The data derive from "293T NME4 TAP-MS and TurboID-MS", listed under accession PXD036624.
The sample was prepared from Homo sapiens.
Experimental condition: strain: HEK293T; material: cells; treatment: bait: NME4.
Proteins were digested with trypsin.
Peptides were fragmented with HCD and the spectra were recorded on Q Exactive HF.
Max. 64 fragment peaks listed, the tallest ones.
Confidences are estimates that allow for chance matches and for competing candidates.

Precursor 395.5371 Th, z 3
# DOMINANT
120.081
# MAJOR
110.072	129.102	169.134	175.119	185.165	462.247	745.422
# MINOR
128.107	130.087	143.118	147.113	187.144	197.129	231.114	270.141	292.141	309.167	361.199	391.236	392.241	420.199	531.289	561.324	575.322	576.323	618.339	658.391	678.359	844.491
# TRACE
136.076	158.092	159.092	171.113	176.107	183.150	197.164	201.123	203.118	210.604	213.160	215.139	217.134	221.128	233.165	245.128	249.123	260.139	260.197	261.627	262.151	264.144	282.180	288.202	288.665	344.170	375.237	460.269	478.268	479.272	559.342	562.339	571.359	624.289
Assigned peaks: immonium H = 110.072; immonium F = 120.081; y1-NH3+ = 158.092; immonium W = 159.092; y1+ = 175.119; b4++ = 210.604; a3+ = 264.144; b3+ = 292.141; y2-NH3+ = 344.170; y2+ = 361.199; b4+ = 420.199; y3+ = 462.247; y5+ = 618.339; b6+ = 624.289
Potential peptides: {"[Delta:H(2)C(2)]-AGHQFGVTWR": "moderate"}
Measured neutral mass: 1183.589 Da